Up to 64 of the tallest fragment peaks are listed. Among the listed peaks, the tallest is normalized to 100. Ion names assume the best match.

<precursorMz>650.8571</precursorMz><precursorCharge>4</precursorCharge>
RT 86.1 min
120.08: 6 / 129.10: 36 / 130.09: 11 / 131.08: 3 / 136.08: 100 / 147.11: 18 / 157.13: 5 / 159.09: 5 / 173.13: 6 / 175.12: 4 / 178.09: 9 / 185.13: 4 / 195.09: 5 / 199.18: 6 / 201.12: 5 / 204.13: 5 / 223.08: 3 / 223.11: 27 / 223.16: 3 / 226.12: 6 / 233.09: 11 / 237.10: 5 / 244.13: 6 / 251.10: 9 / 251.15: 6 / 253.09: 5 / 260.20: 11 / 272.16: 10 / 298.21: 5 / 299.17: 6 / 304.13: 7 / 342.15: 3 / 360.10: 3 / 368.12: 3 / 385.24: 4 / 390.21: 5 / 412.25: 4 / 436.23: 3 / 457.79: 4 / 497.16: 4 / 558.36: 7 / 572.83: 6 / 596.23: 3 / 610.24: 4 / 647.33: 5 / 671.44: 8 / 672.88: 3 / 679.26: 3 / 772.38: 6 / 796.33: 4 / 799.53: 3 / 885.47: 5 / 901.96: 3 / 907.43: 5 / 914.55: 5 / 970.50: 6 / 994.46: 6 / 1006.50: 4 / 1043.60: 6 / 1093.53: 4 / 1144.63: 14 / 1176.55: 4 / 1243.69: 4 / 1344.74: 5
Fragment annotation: 147.11 [y1 +K], 260.20 [y2 +I], 558.36 [y5 +NAL], 671.44 [y6 +I], 799.53 [y7 +K], 914.55 [y8 +D], 457.79 [y8^2], 1043.60 [y9 +E], 572.83 [y10^2 +T], 672.88 [y12^2 +TV], 901.96 [y16^2], 970.50 [y17^2 +H], 647.33 [y17^3], 251.10 [b2 +YS], 129.10 [y1-H2O], 130.09 [y1-NH3], 233.09 [b2-H2O], 304.13 [b3-H2O], 223.11 [a2], 157.13 [int(AL-CO)], 173.13 [int(VT-CO)], 185.13 [int(AL)], 201.12 [int(VT)], 223.16 [int(LH-CO)], 244.13 [int(DK)], 251.15 [int(LH)], 253.09 [int(HD)], 272.16 [int(SAL)], 298.21 [int(ALI)], 299.17 [int(INA)], 360.10 [int(DDE)], 368.12 [int(HDD)], 385.24 [int(SALI)], 412.25 [int(INAL)], 497.16 [int(HDDE)], 136.08 [imm Y]
Peptide: YSALILHDDEVTVTEDKINALIK (confidence 99%)
Chemical formula: C116H190N28O39 | Calculated mass: 2599.3745 Da | Mass error: +9.5 ppm | Bond coverage: 12 of 22

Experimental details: Material from Homo sapiens was analysed. Sample details: clinical group: histologically normal; time: fetal; material: liver; extract: basic reversed-phase peptide fractionation; method: basic reversed-phase fractionation, LTQ Orbitrap Elite; fraction: 33. The fragments were produced by HCD.